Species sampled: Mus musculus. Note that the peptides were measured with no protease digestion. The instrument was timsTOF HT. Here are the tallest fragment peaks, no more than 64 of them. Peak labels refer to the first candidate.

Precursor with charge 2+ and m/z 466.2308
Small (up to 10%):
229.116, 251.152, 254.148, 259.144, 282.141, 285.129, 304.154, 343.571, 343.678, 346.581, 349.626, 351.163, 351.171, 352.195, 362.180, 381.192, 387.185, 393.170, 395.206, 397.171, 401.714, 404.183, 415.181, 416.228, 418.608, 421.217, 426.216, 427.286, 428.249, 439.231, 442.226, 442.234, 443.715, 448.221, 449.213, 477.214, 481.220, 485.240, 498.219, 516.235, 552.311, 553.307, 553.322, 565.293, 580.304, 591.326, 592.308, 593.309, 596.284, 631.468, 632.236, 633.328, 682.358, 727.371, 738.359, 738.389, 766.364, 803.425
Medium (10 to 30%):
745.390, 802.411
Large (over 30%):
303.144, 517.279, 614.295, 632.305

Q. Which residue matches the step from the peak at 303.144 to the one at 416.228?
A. The peaks are 113.084 apart, matching leucine or isoleucine (L/I) with residue mass 113.084.

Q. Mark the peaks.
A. int LH 251.152, y4^2 259.144, b3-H2O 282.141, y2 303.144, a4 387.185, b4-H2O 397.171, y7^2 401.714, b4 415.181, y3 416.228, b5-H2O 498.219, b5 516.235, y4 517.279, y5-H2O 614.295, y5 632.305, y6-H2O 727.371, y6 745.390, b7 766.364, y7 802.411

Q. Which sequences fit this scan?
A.
- EGIDTLHF (99%)

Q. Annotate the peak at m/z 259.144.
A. m/z 259.144, ion y4^2, the last 4 residues (TLHF), charge 2+.

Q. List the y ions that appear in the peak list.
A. y2, y3, y4, y5, y6 and y7.

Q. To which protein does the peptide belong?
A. CCR4-NOT transcription complex subunit 8 (Cnot8, Q9D8X5), residues 129 to 136.

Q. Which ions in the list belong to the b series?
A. b4, b5 and b7.